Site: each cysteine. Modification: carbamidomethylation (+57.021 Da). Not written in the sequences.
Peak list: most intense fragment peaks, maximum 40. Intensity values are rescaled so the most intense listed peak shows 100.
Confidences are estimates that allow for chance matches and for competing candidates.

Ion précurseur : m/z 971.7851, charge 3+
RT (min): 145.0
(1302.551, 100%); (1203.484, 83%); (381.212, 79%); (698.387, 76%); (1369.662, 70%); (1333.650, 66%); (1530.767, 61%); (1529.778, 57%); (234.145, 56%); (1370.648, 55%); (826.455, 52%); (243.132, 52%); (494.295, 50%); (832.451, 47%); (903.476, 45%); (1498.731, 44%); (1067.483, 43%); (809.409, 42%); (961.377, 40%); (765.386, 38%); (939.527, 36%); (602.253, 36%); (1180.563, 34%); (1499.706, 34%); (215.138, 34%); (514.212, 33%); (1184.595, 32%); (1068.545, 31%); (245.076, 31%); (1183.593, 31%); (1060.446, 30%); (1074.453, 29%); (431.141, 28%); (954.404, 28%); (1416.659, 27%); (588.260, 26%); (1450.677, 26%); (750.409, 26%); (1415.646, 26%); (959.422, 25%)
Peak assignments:
ion	m/z
y2 +SK	234.145
y3 +F	381.212
y4 +I	494.295
y6 +GF	698.387
y7 +Q	826.455
y8 +I	939.527
y10 +DE	1183.593
y12 +GE	1369.662
b2 +IE	243.132
b9	959.422
b10 +D	1074.453
b11 +E	1203.484
b11 2+	602.253
b12 +V	1302.551
b13 +I	1415.646
y7-NH3	809.409
a2	215.138
ED internal	245.076
EGED internal	431.141
y10 iso1	1184.595
b13 iso1	1416.659
Best candidate: IEGDGTKEEDEVIEGEDEIQGFIFSK
Confidence: 99%
Calculated mass: 2912.3451 Da; Explained intensity: 56%; Bonds covered: 14 of 25; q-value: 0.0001; From protein: HUGT (MEDL_42538, A0A8S3T7P7); Neutral mass: 2912.333 Da; Order not fixed by the main ion series: I1-E2, G3-E9, G15-E16, D17-E18, G21-F22, S25-K26

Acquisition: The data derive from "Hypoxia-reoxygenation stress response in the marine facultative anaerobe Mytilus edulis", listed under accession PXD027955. Organism: Mytilus edulis. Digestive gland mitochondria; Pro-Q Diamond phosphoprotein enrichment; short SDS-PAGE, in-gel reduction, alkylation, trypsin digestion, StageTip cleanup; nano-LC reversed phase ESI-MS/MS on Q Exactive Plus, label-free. Conditions of this sample: material: digestive gland mitochondria; extract: phosphoprotein enrichment; treatment: hypoxia-reoxygenation (10 min anoxia, 15 min reoxygenation). Proteolytic enzyme: trypsin.